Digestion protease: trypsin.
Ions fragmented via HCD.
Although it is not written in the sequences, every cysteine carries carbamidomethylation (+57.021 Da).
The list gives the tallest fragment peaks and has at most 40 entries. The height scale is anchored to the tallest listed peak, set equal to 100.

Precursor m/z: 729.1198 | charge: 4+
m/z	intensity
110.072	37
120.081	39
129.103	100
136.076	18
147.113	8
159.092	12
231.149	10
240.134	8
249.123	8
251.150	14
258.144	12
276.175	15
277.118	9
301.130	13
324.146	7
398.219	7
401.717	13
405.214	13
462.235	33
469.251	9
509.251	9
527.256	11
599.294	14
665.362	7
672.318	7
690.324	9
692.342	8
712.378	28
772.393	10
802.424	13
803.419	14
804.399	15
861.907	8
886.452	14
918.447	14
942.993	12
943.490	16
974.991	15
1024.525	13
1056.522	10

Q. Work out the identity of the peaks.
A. 129.103 -> y1-18, 120.081 -> Imm-F, 110.072 -> Imm-H, 462.235 -> y3, 712.378 -> y5, 136.076 -> Imm-Y, 943.490 -> y16-64^2+i, 974.991 -> y16^2, 804.399 -> y13^2, 918.447 -> y15^2, 251.150 -> int. IH, 599.294 -> y4, 886.452 -> y15-64^2, 405.214 -> b3, 1024.525 -> y17-64^2, 401.717 -> b6^2, 301.130 -> int. HY, 802.424 -> b6, 258.144 -> y2-18, 159.092 -> Imm-W, 942.993 -> y16-64^2, 772.393 -> b19^3, 1056.522 -> y17^2, 277.118 -> int. EF, 147.113 -> y1, 861.907 -> y14^2, 249.123 -> int. EF-28, 692.342 -> y11^2, 324.146 -> int. HW, 398.219 -> int. FIH, 665.362 -> b5

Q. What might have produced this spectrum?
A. FKEFIHYLLDSHRPVGM(ox)DIHWEK - very strong, 99%

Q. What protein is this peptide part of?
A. Carbohydrate sulfotransferase 9 (CHST9, Q7L1S5), residues 330 to 352.

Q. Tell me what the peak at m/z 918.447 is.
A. m/z: 918.447 | Ion: y15^2 | Description: the last 15 residues (LDSHRPVGMDIHWEK), charge 2+